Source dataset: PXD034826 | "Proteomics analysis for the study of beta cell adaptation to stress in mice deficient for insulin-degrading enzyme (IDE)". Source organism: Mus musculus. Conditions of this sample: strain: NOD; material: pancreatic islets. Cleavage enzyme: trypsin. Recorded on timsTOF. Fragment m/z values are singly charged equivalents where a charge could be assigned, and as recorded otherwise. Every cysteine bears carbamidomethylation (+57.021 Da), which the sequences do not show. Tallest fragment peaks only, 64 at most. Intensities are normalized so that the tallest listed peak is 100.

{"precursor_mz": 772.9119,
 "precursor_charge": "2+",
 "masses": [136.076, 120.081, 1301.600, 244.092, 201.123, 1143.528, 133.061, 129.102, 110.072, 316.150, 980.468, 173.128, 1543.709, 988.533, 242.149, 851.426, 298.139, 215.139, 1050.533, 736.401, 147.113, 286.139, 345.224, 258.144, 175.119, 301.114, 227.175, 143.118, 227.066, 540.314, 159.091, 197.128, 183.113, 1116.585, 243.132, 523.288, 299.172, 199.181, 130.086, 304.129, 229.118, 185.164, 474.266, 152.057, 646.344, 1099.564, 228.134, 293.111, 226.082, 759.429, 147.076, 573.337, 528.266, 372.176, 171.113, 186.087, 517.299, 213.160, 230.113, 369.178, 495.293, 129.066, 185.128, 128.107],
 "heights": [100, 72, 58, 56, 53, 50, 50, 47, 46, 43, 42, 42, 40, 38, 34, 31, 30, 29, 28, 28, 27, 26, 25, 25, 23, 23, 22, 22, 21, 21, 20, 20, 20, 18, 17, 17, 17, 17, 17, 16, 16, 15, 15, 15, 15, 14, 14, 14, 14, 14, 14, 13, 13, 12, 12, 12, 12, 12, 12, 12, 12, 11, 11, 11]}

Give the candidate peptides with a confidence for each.
VTDLQTQLEELQK
Probability: 0.99

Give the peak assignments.
y1-18 at 129.102 | y1-17 at 130.086 | y1 at 147.113 | a2 at 173.128 | b2-18 at 183.113 | b2 at 201.123 | y2-17 at 258.144 | b3-18 at 298.139 | b3 at 316.150 | int(LEE) at 372.176 | y4 at 517.299 | y5 at 646.344 | y6 at 759.429 | y8 at 988.533 | y9-17 at 1099.564 | y9 at 1116.585